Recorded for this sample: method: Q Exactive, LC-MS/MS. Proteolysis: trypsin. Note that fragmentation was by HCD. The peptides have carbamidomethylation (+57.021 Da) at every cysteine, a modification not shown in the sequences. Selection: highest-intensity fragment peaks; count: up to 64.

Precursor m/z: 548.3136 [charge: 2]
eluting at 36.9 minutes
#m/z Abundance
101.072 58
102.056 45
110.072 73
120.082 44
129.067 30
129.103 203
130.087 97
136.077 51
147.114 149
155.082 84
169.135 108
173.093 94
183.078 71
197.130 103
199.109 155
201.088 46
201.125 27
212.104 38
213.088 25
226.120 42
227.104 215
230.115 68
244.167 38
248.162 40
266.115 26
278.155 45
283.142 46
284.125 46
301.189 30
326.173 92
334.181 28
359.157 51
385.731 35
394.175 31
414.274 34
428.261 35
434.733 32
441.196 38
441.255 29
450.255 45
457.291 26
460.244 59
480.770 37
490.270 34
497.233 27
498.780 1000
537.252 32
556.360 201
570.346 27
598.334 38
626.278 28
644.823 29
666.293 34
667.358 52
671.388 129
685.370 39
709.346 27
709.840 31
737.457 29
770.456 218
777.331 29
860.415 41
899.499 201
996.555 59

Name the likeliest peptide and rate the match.
VPEVDVRGPK (0.99)

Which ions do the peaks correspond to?
102.056  E immonium
129.103  y1-H2O
130.087  y1-NH3
147.114  y1
155.082  internal GP
169.135  a2
197.130  b2
199.109  internal PE-CO
227.104  internal PE
244.167  y2
301.189  y3
326.173  b3
385.731  y7 2+
450.255  y8 2+
457.291  y4
490.270  y9-NH3 2+
498.780  y9 2+
556.360  y5
671.388  y6
770.456  y7
899.499  y8
996.555  y9

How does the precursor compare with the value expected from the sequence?
Theory gives m/z 548.3115; the error is then +3.9 ppm.